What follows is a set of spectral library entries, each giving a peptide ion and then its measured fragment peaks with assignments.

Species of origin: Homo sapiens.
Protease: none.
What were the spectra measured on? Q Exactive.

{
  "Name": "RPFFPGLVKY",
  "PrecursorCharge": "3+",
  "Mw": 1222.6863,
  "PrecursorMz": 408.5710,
  "data": [[120.074, 4], [127.087, 1, "internal PG-CO"], [129.102, 40], [136.076, 15, "Y immonium"], [147.113, 1], [152.070, 4], [155.082, 10, "internal PG"], [157.108, 3], [165.055, 4], [166.087, 3], [171.113, 3, "internal GL"], [182.081, 7, "y1"], [185.165, 1], [195.113, 2], [217.134, 3, "internal PF-CO"], [225.159, 1], [228.170, 11, "internal VK"], [237.135, 2, "b2-NH3"], [240.171, 3], [241.161, 5], [245.128, 2, "internal PF"], [249.160, 4], [254.161, 15, "b2"], [267.149, 2], [268.165, 31, "internal PGL"], [270.181, 3, "internal GLV"], [277.155, 2], [293.149, 3, "y2-NH3"], [298.191, 1], [310.176, 29, "y2"], [324.169, 1], [330.191, 2, "y6-NH3 2+"], [339.240, 15], [342.180, 3], [355.224, 5], [357.241, 2], [367.234, 17, "internal PGLV"], [373.234, 14, "a3"], [383.220, 12, "b3-H2O"], [391.244, 2], [401.229, 100, "b3"], [461.255, 1], [491.355, 1], [495.330, 6, "internal PGLVK"], [502.293, 2], [503.276, 7], [513.336, 7], [520.303, 79, "a4"], [522.328, 6, "y4"], [530.288, 1, "b4-H2O"], [531.279, 1], [548.298, 81, "b4"], [561.340, 1], [579.349, 25, "y5"], [658.384, 1], [672.409, 9], [674.379, 2, "a6"], [676.403, 63, "y6"], [685.342, 1, "b6-NH3"], [702.372, 19, "b6"], [781.400, 1], [787.457, 2], [817.579, 9], [886.526, 1]]
}
How sure: almost certain

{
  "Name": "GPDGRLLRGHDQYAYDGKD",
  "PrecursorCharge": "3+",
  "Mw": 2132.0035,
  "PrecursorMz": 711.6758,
  "data": [[129.102, 10], [186.123, 5, "internal GK"], [263.105, 2], [283.139, 1], [319.162, 5, "y3"], [754.887, 2], [756.380, 1], [858.927, 1], [936.441, 1, "b17 2+"], [994.451, 1], [1174.605, 12, "b11"], [1302.657, 2, "b12"], [1437.732, 2, "a13"], [1465.726, 3, "b13"], [1519.731, 2, "b14-NH3"], [1536.766, 10, "b14"], [1545.757, 4], [1602.774, 2], [1671.828, 3, "a15"], [1682.796, 1, "b15-NH3"], [1699.830, 14, "b15"], [1797.840, 4, "b16-NH3"], [1814.852, 48, "b16"], [1843.881, 4, "a17"], [1853.856, 4, "b17-H2O"], [1863.900, 6, "y16"], [1871.874, 33, "b17"], [1889.881, 2], [1981.956, 7, "b18-H2O"], [1999.959, 6, "b18"], [2017.986, 4], [2114.986, 18], [2133.006, 100, "precursor"]]
}
How sure: almost certain